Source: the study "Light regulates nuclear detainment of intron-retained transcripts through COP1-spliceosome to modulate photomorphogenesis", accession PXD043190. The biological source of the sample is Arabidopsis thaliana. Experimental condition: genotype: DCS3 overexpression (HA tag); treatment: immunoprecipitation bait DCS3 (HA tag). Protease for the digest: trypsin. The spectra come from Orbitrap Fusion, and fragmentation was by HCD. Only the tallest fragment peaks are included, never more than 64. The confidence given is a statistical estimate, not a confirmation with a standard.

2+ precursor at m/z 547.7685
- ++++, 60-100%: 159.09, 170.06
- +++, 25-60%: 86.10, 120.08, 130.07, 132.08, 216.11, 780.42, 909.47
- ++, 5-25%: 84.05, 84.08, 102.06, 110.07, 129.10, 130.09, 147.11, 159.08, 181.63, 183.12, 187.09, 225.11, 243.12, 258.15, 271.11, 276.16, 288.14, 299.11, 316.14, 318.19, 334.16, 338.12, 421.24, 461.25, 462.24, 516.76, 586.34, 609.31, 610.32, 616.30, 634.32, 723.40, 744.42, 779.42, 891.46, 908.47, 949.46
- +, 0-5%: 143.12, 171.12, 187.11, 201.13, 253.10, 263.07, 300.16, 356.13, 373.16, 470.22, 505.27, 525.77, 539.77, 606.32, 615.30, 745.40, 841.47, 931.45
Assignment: WEGLFWEK
Match probability: 0.99
Alternatives: -
Modifications: none | Theoretical neutral mass: 1093.5233 Da | Error: -0.8 ppm | Matched intensity: 41% | Backbone bonds with an ion: 7 of 7 | Neutral mass: 1093.522 Da | Termini: one end was not made by the enzyme
Assignments:
84.05  imm E-H2O
84.08  imm K-NH3
86.10  imm L/I
102.06  imm E
120.08  imm F
129.10  y1-H2O
130.09  y1-NH3
147.11  y1
159.09  imm W
258.15  y2-H2O
276.16  y2
288.14  a2
300.16  internal EGL
316.14  b2
318.19  internal GLF
373.16  b3
462.24  y3
609.31  y4
615.30  b5-H2O
779.42  y6
908.47  y7